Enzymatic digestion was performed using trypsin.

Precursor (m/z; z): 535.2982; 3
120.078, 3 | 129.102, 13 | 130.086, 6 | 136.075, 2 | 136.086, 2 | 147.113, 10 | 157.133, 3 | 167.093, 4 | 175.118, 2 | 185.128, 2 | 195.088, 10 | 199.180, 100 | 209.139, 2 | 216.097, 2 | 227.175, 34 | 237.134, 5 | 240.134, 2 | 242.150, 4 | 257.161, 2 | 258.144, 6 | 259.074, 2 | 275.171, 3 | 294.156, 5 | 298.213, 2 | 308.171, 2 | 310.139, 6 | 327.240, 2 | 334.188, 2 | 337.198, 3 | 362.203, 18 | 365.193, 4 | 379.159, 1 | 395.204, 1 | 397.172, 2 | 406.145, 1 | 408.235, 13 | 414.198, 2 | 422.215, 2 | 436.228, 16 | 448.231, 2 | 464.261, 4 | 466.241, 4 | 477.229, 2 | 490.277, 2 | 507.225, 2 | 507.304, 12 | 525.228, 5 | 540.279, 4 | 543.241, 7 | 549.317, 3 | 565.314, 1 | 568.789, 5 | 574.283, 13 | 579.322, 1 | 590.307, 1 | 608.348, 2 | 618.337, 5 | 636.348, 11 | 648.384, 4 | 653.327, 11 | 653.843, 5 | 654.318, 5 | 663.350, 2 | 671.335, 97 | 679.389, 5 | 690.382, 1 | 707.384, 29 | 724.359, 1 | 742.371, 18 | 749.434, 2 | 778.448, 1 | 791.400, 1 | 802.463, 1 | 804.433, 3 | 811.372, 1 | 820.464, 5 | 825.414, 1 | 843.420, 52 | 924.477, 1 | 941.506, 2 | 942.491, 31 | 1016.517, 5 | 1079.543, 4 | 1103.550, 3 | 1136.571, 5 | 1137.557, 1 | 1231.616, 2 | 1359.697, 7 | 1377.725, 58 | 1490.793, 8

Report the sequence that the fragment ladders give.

The precursor has m/z 535.2982 and charge 3+, which gives a neutral mass of 1602.873 Da.

y ladder, starting at 19.018 for water plus a proton, read from the C-terminus:
y1 147.113: +128.095 = K
y2 275.171: +128.058 = Q
y3 362.203: +87.032 = S
y4 477.229: +115.026 = D
y5 574.283: +97.054 = P
y6 671.335: +97.052 = P
y7 742.371: +71.036 = A
y8 843.420: +101.049 = T
y9 942.491: +99.071 = V
y10 1079.543: +137.052 = H
y11 1136.571: +57.028 = G
y 1377.725: +241.154 = possibly L/I + Q
y 1490.793: +113.068 = L/I
From the final y ion to the full peptide (MH+): 113.09 = L/I

b-ion series, N-terminus onward, starting at 1.007 (a proton):
b2 227.175: +226.168 = a mass that would fit L/I + L/I
b3 298.213: +71.038 = A

Given the precursor mass, the b ion at 298.213 and the y ion at 1136.571 break bonds that are 170.10 apart: possibly A + V, or G + L/I

Partial sequence: LLA[gap 170.10]GHVTAPPDSQK. L = Leu or Ile.

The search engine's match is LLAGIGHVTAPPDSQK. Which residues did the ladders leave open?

170.10 Da is GI, whose residues add up to 170.106.
Total: 1602.873 Da calculated, 1602.873 Da from the precursor.

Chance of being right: 99%
Explained peaks:
147.113	y1
275.171	y2
362.203	y3
477.229	y4
574.283	y5
671.335	y6
742.371	y7
843.420	y8
422.215	y8++
942.491	y9
1079.543	y10
540.279	y10++
1136.571	y11
568.789	y11++
653.843	y13++
436.228	y13+++
1377.725	y14
1490.793	y15
227.175	b2
298.213	b3
129.102	y1-H2O
130.086	y1-NH3
257.161	y2-H2O
258.144	y2-NH3
653.327	y6-H2O
724.359	y7-H2O
825.414	y8-H2O
924.477	y9-H2O
1359.697	y14-H2O
199.180	a2
157.133	int LA-CO
167.093	int GH-CO
185.128	int LA
195.088	int GH
209.139	int HV-CO
216.097	int SQ
237.134	int HV
242.150	int LAG
294.156	int GHV
308.171	int IGH
310.139	int PPD
365.193	int GIGH
395.204	int GHVT
397.172	int PPDS
525.228	int PPDSQ